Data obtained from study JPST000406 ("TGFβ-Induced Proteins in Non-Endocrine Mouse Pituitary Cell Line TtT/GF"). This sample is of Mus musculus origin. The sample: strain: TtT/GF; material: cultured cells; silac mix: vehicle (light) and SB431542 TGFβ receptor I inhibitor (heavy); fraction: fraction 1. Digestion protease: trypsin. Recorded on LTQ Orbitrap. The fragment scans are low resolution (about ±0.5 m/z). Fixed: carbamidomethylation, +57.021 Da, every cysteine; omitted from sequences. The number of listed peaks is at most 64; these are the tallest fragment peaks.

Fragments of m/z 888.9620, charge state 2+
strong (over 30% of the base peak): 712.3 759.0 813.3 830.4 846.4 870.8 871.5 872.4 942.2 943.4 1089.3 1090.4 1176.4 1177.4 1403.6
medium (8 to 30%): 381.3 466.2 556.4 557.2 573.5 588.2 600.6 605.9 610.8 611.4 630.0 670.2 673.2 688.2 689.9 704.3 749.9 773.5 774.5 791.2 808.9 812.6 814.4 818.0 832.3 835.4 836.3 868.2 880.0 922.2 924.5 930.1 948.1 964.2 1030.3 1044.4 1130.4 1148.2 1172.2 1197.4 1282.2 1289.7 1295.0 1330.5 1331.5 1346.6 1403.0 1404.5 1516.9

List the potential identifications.
LFIGGLSFETTDDSLR[Label:13C(6)]
ID confidence: secure

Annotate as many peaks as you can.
{"381.3": "y3", "688.2": "b7", "712.3": "y6", "759.0": "y14^2", "813.3": "y7", "814.4": "y7 M+1", "832.3": "y15^2", "835.4": "b8", "880.0": "parent-H2O^2", "942.2": "y8", "943.4": "y8 M+1", "1089.3": "y9", "1090.4": "y9 M+1", "1176.4": "y10", "1177.4": "y10 M+1", "1289.7": "y11", "1346.6": "y12", "1403.6": "y13", "1404.5": "y13 M+1"}

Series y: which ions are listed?
y3, y6, y7, y8, y9, y10, y11, y12, y13, y14 and y15.

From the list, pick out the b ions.
b7 and b8.